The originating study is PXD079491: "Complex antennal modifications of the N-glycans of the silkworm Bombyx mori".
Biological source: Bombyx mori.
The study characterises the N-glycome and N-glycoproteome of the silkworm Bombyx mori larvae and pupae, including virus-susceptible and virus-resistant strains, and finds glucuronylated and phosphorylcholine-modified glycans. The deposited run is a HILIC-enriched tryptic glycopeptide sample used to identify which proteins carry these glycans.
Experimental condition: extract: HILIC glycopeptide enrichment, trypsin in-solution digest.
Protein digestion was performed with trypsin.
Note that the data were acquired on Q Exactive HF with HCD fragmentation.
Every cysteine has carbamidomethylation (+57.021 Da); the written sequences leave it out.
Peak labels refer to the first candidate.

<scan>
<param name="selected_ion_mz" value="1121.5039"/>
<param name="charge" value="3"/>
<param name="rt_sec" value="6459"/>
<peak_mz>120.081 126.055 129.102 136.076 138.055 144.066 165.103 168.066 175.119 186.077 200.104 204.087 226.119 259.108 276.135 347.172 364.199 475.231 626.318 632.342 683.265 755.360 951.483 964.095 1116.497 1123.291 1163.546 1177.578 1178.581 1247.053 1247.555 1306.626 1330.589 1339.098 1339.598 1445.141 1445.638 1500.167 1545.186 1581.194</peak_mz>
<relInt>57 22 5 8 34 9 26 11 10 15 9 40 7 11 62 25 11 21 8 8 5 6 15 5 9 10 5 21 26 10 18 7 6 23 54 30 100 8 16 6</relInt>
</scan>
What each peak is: 175.12: y1 | 626.32: y4 | 755.36: y5 | 951.48: y7 | 1177.58: y9 | 276.14: b2 | 347.17: b3 | 475.23: b4 | 259.11: b2-NH3 | 120.08: immonium F | 136.08: immonium Y | 1178.58: y9 isotope
Top candidate: FQAQPDPSPQYYYDNNEQPEPVEHQWR
Probability correct: 0.90
Other possibilities: nothing close
Chemical formula: C151H204N40O49; Error: +5.9 ppm; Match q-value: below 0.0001; Order not fixed by the main ion series: F1-Q2, P5-Q18, P19-E20, P21-V22, H24-W26